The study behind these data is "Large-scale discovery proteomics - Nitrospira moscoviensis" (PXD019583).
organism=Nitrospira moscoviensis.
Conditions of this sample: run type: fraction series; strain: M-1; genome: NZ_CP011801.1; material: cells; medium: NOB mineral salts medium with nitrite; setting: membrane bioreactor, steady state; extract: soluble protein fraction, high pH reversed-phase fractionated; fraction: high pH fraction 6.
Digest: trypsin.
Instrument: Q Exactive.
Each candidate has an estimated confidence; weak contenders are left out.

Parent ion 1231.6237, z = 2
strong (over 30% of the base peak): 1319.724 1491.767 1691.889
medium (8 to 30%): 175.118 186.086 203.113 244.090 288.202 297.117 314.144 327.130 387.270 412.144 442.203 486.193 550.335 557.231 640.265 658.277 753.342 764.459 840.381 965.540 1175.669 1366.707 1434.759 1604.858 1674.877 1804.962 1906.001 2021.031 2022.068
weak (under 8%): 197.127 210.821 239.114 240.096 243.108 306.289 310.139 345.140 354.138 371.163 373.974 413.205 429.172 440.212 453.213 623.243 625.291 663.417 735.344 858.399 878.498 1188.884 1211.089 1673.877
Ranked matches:
* AGGQQDTISIGDSGPLSNTLYVLR (0.99)
PTMs: none
Monoisotopic mass: 2461.2449 Da
Precursor error: -4.9 ppm
Explained intensity: 81%
Bonds covered: 19 of 23
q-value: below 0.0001
Taxon: Nitrospira moscoviensis
Precursor neutral mass: 2461.233 Da
Stretches of unproven order: A1-G3, S13-G14, P15-L16
Annotation: y1 = 175.118, y2 = 288.202, y3 = 387.270, y4 = 550.335, y5 = 663.417, y6 = 764.459, y7 = 878.498, y8 = 965.540, y10 = 1175.669, y12 = 1319.724, y13 = 1434.759, y14 = 1491.767, y15 = 1604.858, y16 = 1691.889, y17 = 1804.962, y18 = 1906.001, y19 = 2021.031, b3 = 186.086, b4 = 314.144, b5 = 442.203, b6 = 557.231, b7 = 658.277, b9 = 858.399, y16-H2O = 1673.877, y16-NH3 = 1674.877, b4-NH3 = 297.117, b7-H2O = 640.265, b8-H2O = 753.342, b9-H2O = 840.381, internal GGQ = 243.108, internal QD = 244.090, internal QDT-H2O = 327.130, internal QDT = 345.140, internal GGQQ = 371.163, internal GQQD = 429.172